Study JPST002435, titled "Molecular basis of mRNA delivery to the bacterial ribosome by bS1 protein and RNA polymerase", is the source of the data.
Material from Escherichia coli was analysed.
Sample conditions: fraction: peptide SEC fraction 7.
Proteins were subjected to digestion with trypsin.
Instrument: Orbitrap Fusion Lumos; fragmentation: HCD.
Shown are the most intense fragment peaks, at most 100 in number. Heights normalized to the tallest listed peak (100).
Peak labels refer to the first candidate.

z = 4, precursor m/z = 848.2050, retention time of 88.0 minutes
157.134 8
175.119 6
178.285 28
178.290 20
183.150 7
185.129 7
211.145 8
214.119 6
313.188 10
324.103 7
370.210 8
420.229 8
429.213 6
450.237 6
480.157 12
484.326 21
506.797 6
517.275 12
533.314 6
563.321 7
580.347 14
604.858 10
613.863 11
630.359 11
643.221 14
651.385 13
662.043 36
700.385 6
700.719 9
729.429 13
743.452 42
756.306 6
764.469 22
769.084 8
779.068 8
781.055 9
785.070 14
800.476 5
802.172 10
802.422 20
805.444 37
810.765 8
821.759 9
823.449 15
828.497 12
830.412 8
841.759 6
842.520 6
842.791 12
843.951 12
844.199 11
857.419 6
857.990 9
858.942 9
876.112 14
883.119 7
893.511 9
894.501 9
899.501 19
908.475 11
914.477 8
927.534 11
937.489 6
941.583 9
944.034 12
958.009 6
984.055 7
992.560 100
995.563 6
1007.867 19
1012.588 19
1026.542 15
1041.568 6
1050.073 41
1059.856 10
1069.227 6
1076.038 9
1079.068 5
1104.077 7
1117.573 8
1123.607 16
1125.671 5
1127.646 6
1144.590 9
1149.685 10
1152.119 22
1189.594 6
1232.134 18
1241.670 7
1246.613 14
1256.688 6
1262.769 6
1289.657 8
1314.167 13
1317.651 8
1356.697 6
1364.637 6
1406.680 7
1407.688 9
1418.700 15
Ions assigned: a(2) 157.134, internal-PI-28 183.150, b(2) 185.129, internal-PI 211.145, b(3) 313.188, internal-YC[Carbamidomethyl] 324.103, b(4) 370.210, y(3) 420.229, b(5)-17 450.237, internal-C[Carbamidomethyl]GFD 480.157, y(4) 533.314, b(6)-17 563.321, b(6) 580.347, b(7) 651.385, y(18)^3 662.043, y(19)^3 700.385, y(19)^3+i 700.719, y(6) 743.452, b(8) 764.469, y(14)^2 800.476, y(29)^4 802.172, y(29)^4+i 802.422, y(22)^3 821.759, y(7) 842.520, precursor-17^4 843.951, precursor-17^4+i 844.199, y(15)^2 857.990, y(23)^3 876.112, b(25)^3 883.119, y(16)^2 893.511, b(9) 927.534, y(25)^3 937.489, y(17)^2 944.034, y(18)-17^2 984.055, y(18)^2 992.560, y(28)^3 1026.542, y(19)-17^2 1041.568, y(19)^2 1050.073, y(29)^3 1069.227, y(20)^2 1123.607, b(11) 1144.590, y(10) 1149.685, y(21)^2 1152.119, y(22)^2 1232.134, y(11) 1262.769, b(13) 1406.680, b(13)+i 1407.688
Peptide call: LAQGPIALYC[Carbamidomethyl]GFDPTADSLHLGHLVPLLC[Carbamidomethyl]LK
Certainty: very high, 99%
Molecular formula: C155H245N39O42S2; Error: +6.9 ppm; Bonds covered: 21 of 30; Protein match: Tyrosine--tRNA ligase (tyrS, P0AGK0); Taxon: Escherichia coli; Precursor neutral mass: 3388.791 Da